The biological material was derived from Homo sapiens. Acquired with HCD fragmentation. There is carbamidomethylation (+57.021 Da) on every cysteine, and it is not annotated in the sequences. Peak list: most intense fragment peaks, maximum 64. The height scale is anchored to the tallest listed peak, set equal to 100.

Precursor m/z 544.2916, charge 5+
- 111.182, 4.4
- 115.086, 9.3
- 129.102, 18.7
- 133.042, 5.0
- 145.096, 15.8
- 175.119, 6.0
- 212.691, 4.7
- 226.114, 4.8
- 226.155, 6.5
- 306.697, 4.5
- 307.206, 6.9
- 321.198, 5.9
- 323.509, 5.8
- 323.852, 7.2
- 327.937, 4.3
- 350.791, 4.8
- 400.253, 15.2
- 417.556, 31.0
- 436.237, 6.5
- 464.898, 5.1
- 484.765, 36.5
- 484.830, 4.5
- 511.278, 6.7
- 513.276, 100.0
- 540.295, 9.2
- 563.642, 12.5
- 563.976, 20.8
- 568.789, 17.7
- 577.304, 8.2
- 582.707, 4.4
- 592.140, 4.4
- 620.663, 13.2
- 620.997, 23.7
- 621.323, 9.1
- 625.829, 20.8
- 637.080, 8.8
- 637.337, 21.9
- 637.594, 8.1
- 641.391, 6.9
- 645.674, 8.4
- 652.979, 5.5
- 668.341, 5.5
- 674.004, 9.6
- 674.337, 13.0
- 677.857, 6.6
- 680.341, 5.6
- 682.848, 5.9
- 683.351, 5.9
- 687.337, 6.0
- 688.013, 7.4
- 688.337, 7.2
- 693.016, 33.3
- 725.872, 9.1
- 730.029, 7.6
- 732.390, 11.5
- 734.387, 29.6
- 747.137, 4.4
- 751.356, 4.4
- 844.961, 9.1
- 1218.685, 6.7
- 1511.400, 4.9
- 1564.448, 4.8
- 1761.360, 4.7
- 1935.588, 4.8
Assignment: TAKVIQGCGNPKVNPQGPGPEEKRR
Chance of being right: 99%
Modified residues: only the fixed ones; Chemical formula: C114H193N39O36S; Calculated mass: 2716.4191 Da; Intensity explained: 66%; Bond coverage: 13 of 24; Protein's organism: Homo sapiens; Observed mass: 2716.422 Da
Identified fragments:
* 175.12 = y1
* 436.24 = y7^2
* 484.77 = y8^2
* 323.51 = y8^3
* 513.28 = y9^2
* 577.30 = y10^2
* 625.83 = y11^2
* 417.56 = y11^3
* 682.85 = y12^2
* 732.39 = y13^2
* 844.96 = y15^2
* 563.64 = y15^3
* 620.66 = y17^3
* 674.00 = y18^3
* 693.02 = y19^3
* 400.25 = b4
* 641.39 = b6
* 321.20 = b6^2
* 734.39 = b14^2
* 568.79 = y10-17^2
* 674.34 = y12-17^2
* 725.87 = b14-17^2
* 145.10 = a2
* 226.16 = internal PK
* 133.04 = imm(C(cam))
* 563.98 = y15^3 isotope
* 621.00 = y17^3 isotope
* 683.35 = y12^2 isotope